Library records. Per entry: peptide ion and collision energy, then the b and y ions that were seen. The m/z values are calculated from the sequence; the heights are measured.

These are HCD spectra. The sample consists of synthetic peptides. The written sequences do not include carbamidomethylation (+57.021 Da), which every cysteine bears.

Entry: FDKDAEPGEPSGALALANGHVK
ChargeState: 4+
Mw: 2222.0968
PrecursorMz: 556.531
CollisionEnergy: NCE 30
peak_mz: [147.11, 246.18, 263.10, 289.13, 353.66, 383.24, 391.20, 402.18, 430.69, 440.26, 495.21, 506.22, 554.30, 573.30, 577.26, 615.77, 617.85, 625.34, 654.34, 682.37, 706.30, 707.83, 743.35, 759.41, 860.38, 989.42, 1301.56]
h: [0.21, 0.09, 0.13, 0.03, 0.10, 0.06, 0.10, 0.13, 0.11, 0.28, 0.19, 0.17, 0.03, 0.04, 0.21, 0.03, 0.04, 0.04, 0.04, 0.03, 1.00, 0.07, 0.07, 0.03, 0.27, 0.28, 0.03]
label: ["y1+", "y2+", "b2+", "b5++", "b6++", "y3+", "b3+", "b7++", "b8++", "y4+", "b9++", "b4+", "y5+", "y18+++", "b5+", "b12++", "y13++", "y6+", "y20+++", "y14++", "b6+", "b14++", "b15++", "y16++", "b8+", "b9+", "b13+"]

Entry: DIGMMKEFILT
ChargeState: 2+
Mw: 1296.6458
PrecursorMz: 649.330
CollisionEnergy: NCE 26
peak_mz: [120.07, 229.12, 233.15, 286.14, 346.23, 403.18, 417.18, 476.72, 493.30, 506.76, 533.26, 535.27, 548.22, 589.80, 676.32, 750.44, 805.36, 881.48, 952.43, 1012.52, 1065.51, 1069.54, 1178.59]
h: [0.27, 0.23, 0.61, 0.20, 0.02, 0.01, 0.09, 0.09, 0.01, 0.01, 0.14, 0.01, 0.05, 0.05, 0.02, 0.06, 0.08, 0.13, 0.43, 0.03, 1.00, 0.28, 0.14]
label: ["y1+", "b2+", "y2+", "b3+", "y3+", "b7++", "b4+", "b8++", "y4+", "y8++", "b9++", "y9++", "b5+", "b10++", "b6+", "y6+", "b7+", "y7+", "b8+", "y8+", "b9+", "y9+", "b10+"]

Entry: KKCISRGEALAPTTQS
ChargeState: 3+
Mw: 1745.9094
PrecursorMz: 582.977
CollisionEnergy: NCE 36
peak_mz: [106.05, 129.10, 234.11, 257.20, 335.16, 417.23, 436.20, 515.78, 530.31, 533.26, 572.32, 607.84, 656.36, 665.85, 706.89, 757.41, 821.44, 959.51, 1030.55, 1143.63, 1214.67]
h: [0.06, 0.18, 0.08, 0.04, 0.02, 0.01, 0.01, 0.06, 0.01, 0.02, 0.21, 1.00, 0.08, 0.01, 0.16, 0.07, 0.01, 0.01, 0.01, 0.02, 0.07]
label: ["y1+", "b2++", "y2+", "b2+", "y3+", "b3+", "y4+", "b9++", "b4+", "y5+", "b10++", "b11++", "b12++", "y13++", "b13++", "b14++", "b15++", "b8+", "b9+", "b10+", "b11+"]

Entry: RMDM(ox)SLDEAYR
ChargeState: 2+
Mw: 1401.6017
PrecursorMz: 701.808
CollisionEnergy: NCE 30
peak_mz: [175.12, 288.15, 403.18, 409.22, 538.26, 750.33, 853.41, 865.35, 994.40, 1000.44, 1065.43, 1115.47, 1228.50, 1246.51]
h: [0.45, 0.03, 0.75, 0.32, 1.00, 0.06, 0.11, 0.58, 0.17, 0.26, 0.19, 0.04, 0.17, 0.06]
label: ["y1+", "b2+", "b3+", "y3+", "y4+", "b6+", "y7+", "b7+", "b8+", "y8+", "b9+", "y9+", "b10+", "y10+"]

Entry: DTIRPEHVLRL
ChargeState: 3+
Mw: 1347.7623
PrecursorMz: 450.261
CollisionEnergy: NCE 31
peak_mz: [132.10, 217.08, 288.20, 319.21, 401.29, 432.26, 500.36, 510.31, 566.85, 617.37, 637.41, 712.36, 849.42, 863.51]
h: [0.14, 0.21, 0.18, 0.40, 0.70, 0.16, 0.97, 1.00, 0.97, 0.36, 0.26, 0.73, 0.19, 0.22]
label: ["y1+", "b2+", "y2+", "y5++", "y3+", "y7++", "y4+", "y8++", "y9++", "y10++", "y5+", "b6+", "b7+", "y7+"]